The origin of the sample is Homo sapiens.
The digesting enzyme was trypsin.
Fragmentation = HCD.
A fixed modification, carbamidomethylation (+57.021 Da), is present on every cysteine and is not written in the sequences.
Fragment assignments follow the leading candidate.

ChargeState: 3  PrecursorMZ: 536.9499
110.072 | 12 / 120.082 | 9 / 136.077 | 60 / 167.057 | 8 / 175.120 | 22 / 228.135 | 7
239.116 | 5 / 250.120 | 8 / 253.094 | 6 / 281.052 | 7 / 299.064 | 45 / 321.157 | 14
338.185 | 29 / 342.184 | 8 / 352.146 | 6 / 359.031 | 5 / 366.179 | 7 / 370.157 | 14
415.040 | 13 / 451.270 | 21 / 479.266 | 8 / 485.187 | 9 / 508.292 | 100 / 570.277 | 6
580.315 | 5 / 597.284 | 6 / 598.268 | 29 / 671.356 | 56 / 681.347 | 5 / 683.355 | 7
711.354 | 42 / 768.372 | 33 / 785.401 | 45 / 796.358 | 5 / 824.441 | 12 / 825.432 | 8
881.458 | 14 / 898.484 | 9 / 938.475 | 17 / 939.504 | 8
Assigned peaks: y1 +R 175.120, y2 +Y 338.185, y3 +L 451.270, y4 +G 508.292, y5 +Y 671.356, y6 +N 785.401, y7 +L 898.484, b3 +MTH 370.157, b4 +N(deam) 485.187, b5 +L 598.268, b6 +L 711.354, b7 +L 824.441, b8 +N 938.475, y2-NH3 321.157, y6-NH3 768.372, y7-NH3 881.458, b3-H2O 352.146, a5 570.277, a6 683.355, int. LN 228.135, int. TH 239.116, int. HN(deam) 253.094, int. HN(deam)L 366.179, int. HN(deam)LL 479.266, immonium H 110.072, immonium Y 136.077
Proposed sequence: MTHN(deam)LLLNYGLYR (confidence 99%)
Calculated mass: 1607.8130 Da
Matched intensity: 81%
Bonds covered: 10 of 12
Order taken from the database: M1-H3